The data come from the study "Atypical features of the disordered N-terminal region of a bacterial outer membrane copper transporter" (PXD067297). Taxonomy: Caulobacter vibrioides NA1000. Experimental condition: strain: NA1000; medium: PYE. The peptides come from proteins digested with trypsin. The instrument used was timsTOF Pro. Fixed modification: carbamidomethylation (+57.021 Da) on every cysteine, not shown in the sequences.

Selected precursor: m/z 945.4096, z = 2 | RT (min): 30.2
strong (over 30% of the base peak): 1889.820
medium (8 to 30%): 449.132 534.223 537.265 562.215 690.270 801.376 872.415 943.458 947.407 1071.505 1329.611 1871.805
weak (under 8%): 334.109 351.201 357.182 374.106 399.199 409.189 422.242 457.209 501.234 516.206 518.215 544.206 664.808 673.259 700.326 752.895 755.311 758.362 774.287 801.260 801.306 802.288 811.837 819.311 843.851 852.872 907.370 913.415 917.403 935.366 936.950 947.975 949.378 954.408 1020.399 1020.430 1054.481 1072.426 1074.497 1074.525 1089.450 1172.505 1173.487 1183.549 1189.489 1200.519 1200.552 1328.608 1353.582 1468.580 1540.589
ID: GEM(ox)DIQEQAATYDAFGK (0.99)
PTMs: oxidation on M3
Calculated mass: 1888.8149 Da
Mass error: -5.4 ppm
Matched intensity: 72%
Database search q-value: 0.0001
Species: Caulobacter vibrioides
Peak assignments: 334.109 -> b3, 351.201 -> y3, 422.242 -> y4, 449.132 -> b4, 534.223 -> a5, 537.265 -> y5, 544.206 -> b5-H2O, 562.215 -> b5, 664.808 -> y12 2+, 673.259 -> b6-NH3, 690.270 -> b6, 700.326 -> y6, 801.306 -> b7-H2O, 801.376 -> y7, 802.288 -> b7-NH3, 819.311 -> b7, 872.415 -> y8, 913.415 -> prec-CH4SO 2+, 943.458 -> y9, 954.408 -> b9-CH4SO, 1054.481 -> y10-NH3, 1071.505 -> y10, 1072.426 -> b10-NH3, 1089.450 -> b10, 1172.505 -> b11-H2O, 1173.487 -> b11-NH3, 1200.552 -> y11, 1328.608 -> y12, 1353.582 -> b12, 1468.580 -> b13, 1889.820 -> prec